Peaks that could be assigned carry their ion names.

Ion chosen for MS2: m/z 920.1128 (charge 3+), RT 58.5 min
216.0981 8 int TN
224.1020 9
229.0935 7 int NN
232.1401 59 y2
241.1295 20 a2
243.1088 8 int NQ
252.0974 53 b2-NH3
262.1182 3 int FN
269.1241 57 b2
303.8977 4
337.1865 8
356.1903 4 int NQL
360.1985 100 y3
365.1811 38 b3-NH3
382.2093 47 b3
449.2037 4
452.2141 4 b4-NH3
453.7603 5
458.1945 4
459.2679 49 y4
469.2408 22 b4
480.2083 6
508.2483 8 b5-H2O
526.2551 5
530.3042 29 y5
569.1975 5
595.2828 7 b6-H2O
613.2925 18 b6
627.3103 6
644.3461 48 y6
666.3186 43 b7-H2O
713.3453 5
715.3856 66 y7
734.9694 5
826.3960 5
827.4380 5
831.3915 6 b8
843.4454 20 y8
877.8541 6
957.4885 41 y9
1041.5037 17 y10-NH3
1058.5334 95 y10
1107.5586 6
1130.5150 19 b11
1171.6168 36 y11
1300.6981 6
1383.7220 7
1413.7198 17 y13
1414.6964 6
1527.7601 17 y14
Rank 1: [Carbamidomethyl]-NPISGSAFNNATNNQLTNQANAVQGR [75%]
Neutral mass: 2757.317 Da

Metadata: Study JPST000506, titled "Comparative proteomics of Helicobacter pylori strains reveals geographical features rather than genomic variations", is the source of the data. Conditions of this sample: organism: Helicobacter pylori. The peptides come from proteins digested with trypsin.